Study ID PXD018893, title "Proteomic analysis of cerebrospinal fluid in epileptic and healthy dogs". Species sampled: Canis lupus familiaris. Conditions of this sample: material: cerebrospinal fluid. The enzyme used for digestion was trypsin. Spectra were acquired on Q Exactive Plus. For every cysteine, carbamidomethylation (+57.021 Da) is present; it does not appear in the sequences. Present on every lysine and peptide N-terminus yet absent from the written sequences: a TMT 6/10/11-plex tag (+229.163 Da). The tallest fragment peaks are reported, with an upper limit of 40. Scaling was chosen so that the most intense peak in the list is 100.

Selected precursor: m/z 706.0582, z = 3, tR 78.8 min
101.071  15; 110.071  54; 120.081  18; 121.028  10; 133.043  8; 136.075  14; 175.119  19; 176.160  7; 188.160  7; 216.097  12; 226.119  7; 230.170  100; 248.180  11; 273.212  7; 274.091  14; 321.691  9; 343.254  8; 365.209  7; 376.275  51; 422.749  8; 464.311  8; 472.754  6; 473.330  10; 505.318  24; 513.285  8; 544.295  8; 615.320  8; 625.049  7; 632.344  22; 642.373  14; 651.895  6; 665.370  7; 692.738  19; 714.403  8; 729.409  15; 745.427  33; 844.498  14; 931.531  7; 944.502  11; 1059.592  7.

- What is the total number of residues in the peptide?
  Residue count: 15.

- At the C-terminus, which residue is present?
  K, that is, lysine.

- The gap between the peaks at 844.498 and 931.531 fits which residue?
  With a residue mass of 87.032, serine (S) matches the gap of 87.033.

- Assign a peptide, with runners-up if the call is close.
  VSSELVSQLSQSHEK
P(correct): 99%

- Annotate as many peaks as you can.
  {"230.17": "tag ion", "110.07": "immonium H", "376.28": "y1", "745.43": "b5", "505.32": "y2", "632.34": "b4", "101.07": "immonium Q", "729.41": "y4", "844.50": "b6", "642.37": "y3", "216.10": "internal SQ", "944.50": "y6", "321.69": "y3++", "931.53": "b7", "365.21": "y4++", "1059.59": "b8", "472.75": "y6++"}

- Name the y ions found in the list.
  y1, y2, y3, y4 and y6.

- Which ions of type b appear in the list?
  b4, b5, b6, b7 and b8.

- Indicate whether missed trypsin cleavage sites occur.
  None.